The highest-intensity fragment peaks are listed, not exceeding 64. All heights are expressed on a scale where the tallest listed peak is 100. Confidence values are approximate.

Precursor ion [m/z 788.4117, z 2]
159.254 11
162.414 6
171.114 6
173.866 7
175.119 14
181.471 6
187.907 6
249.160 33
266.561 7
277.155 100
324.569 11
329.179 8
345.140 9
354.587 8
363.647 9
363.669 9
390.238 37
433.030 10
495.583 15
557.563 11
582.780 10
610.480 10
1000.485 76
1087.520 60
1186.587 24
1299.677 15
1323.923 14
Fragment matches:
ion	m/z
y1	175.119
y8	1000.485
y9	1087.520
y10	1186.587
y11	1299.677
b2	277.155
b3	390.238
a2	249.160
Rank 1: LYLVSPDGEIQWR
Assignment confidence: 0.90
Could also be: none close
Mods: none
Matched intensity: 67%
Bond coverage: 5 of 12
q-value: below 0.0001
Source protein: E3 ubiquitin-protein ligase TRIM56 (Trim56, Q80VI1)
Organism: Mus musculus
Order not shown by the fragments: L1-Y2, P6-W12

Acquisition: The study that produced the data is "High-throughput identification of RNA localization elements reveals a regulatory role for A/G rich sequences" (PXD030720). Organism: Mus musculus. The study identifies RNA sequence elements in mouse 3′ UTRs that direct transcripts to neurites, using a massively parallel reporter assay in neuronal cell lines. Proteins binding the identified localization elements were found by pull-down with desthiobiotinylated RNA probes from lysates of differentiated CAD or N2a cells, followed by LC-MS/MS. Sample conditions: material: RNA pull-down eluate from differentiated neuronal cell lysate; extract: desthiobiotinylated RNA affinity purification. The proteins were cleaved with trypsin. These spectra were measured on Q Exactive HF. Charge deconvolution was applied to those fragments whose charge was readable.